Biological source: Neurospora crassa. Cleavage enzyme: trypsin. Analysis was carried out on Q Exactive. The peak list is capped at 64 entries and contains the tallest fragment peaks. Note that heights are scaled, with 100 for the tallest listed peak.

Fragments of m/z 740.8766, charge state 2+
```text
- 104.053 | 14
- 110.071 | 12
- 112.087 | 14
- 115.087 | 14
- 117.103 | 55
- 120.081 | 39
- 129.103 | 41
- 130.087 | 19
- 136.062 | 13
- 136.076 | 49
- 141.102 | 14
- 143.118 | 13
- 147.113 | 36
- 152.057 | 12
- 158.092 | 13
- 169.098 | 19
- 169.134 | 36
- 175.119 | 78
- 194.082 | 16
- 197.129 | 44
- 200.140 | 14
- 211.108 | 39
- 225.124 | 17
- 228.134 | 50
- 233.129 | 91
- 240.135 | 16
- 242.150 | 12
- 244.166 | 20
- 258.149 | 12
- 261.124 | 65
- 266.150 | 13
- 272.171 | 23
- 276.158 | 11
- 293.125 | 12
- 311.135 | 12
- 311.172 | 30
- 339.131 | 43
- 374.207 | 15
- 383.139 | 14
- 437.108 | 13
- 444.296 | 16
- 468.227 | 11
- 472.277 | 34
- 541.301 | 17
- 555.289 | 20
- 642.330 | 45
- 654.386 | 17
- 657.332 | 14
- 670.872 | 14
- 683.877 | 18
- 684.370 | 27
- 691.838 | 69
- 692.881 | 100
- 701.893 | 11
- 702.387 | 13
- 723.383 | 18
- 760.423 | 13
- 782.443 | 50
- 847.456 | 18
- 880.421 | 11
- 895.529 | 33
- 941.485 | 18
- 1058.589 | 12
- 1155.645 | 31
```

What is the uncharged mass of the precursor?
1479.739 Da, i.e. (m/z − 1.00728) × 2.

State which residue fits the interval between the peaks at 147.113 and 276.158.
The separation is 129.045, consistent with glutamate (E) at residue mass 129.043.

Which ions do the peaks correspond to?
147.113 is y1 +K | 276.158 is y2 +E | 472.277 is y4 +PV | 880.421 is y8 | 228.134 is b2 +VQ | 129.103 is y1-H2O | 130.087 is y1-NH3 | 258.149 is y2-H2O | 541.301 is y5-H3PO4 | 654.386 is y6-H3PO4 | 782.443 is y8-H3PO4 | 895.529 is y9-H3PO4 | 1058.589 is y10-H3PO4 | 1155.645 is y11-H3PO4 | 211.108 is b2-NH3 | 200.140 is a2 | 242.150 is int(LGA) | 374.207 is int(PYL) | 136.076 is Y immonium

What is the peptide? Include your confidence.
VQPYLGALS(ph)PVEK - 99%

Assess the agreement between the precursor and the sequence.
Theoretical m/z = 740.8760, thus error = +0.8 ppm.

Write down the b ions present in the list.
b2.